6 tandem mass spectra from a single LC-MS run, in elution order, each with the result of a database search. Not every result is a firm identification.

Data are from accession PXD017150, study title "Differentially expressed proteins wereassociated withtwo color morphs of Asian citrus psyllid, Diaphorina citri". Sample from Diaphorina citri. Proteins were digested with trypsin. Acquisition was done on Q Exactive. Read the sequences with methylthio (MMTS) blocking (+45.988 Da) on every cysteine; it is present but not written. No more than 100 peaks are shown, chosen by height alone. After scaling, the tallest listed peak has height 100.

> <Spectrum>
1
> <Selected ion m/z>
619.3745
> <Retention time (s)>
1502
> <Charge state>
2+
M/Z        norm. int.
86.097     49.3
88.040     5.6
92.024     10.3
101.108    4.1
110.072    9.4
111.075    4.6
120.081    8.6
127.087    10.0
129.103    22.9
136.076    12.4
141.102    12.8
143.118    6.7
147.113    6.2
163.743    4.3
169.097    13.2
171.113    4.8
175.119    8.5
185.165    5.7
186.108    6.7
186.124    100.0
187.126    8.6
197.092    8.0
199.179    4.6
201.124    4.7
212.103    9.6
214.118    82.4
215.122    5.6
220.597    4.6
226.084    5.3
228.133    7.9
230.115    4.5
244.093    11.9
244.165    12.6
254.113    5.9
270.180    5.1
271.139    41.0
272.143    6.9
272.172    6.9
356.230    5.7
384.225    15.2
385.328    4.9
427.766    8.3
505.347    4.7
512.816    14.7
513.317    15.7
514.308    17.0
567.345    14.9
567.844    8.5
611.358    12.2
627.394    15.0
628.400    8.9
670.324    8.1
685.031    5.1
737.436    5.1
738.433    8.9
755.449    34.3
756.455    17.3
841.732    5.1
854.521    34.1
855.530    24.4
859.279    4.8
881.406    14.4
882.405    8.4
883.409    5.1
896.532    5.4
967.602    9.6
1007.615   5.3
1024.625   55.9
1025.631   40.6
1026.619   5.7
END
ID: unassigned

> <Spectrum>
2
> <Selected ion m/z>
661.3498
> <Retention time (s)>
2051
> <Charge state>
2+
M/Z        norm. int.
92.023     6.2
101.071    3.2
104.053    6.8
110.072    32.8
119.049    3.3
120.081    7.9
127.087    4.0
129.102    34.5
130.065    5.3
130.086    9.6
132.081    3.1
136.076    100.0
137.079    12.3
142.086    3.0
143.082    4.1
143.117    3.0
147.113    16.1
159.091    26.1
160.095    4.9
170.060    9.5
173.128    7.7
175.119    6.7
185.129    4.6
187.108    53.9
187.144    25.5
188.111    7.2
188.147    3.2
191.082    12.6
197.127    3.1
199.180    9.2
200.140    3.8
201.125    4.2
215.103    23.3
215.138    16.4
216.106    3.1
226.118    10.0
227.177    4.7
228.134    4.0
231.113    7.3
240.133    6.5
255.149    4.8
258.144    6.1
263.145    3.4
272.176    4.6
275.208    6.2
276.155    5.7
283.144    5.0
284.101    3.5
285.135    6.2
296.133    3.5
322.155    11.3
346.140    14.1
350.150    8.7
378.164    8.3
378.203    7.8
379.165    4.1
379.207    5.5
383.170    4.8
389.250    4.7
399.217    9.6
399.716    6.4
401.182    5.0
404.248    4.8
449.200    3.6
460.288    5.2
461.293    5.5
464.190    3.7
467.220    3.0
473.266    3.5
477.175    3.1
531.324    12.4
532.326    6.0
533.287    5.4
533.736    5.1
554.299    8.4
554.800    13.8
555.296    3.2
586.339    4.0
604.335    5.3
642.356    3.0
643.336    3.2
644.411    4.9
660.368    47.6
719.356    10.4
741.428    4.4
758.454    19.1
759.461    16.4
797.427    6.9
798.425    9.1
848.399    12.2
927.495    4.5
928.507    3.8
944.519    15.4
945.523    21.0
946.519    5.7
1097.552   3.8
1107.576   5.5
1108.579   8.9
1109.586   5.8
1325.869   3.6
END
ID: none found

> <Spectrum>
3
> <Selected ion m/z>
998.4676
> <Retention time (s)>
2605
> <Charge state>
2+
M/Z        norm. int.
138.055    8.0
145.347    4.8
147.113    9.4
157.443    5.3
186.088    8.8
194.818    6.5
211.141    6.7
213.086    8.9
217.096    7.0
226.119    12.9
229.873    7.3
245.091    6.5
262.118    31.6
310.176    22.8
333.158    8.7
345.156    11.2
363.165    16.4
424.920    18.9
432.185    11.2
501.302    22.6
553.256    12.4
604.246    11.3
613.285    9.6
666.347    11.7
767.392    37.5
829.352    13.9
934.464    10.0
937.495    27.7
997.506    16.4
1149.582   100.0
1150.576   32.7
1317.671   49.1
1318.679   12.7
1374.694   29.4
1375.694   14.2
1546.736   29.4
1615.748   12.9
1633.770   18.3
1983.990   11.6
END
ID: no peptide assigned

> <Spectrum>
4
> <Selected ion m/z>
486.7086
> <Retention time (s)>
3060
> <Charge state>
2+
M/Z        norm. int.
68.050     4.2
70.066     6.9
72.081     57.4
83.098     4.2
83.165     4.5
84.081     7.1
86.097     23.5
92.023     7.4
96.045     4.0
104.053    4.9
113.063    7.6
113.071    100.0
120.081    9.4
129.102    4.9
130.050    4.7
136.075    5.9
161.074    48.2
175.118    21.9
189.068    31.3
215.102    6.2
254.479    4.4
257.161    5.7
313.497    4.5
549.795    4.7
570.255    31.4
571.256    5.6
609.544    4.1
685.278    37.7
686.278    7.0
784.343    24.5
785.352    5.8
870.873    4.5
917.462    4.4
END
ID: not identified

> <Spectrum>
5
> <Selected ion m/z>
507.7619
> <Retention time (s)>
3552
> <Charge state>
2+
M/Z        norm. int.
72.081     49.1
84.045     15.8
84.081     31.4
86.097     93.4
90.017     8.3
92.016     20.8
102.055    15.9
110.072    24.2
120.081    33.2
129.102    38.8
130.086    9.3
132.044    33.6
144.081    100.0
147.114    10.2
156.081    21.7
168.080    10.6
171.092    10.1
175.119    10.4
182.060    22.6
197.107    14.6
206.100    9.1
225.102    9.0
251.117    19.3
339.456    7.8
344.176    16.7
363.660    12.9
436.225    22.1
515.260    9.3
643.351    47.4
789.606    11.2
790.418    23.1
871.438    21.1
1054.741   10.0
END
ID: no confident match

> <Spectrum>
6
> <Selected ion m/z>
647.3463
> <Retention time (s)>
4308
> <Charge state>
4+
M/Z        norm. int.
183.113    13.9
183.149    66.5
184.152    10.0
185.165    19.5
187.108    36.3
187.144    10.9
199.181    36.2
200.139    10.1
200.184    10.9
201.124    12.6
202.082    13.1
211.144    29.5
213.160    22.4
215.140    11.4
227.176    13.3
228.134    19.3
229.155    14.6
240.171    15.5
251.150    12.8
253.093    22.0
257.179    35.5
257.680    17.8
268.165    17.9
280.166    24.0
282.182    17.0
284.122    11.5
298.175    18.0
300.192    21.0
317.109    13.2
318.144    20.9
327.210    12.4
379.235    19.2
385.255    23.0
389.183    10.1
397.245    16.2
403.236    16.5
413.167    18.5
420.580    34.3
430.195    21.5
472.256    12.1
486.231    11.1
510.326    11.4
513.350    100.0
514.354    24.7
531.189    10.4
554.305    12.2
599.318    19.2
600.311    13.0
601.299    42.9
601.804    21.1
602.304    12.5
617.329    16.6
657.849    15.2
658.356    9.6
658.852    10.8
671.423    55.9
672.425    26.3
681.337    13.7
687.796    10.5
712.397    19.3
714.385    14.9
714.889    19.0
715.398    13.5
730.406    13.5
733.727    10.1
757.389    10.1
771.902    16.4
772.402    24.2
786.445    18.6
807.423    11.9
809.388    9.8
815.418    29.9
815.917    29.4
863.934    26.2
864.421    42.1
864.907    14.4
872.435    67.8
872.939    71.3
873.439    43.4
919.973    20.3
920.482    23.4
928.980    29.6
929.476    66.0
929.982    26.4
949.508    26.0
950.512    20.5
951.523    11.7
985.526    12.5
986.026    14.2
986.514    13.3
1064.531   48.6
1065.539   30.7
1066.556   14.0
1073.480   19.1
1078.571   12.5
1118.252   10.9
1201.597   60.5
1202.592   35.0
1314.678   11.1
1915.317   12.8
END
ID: unidentified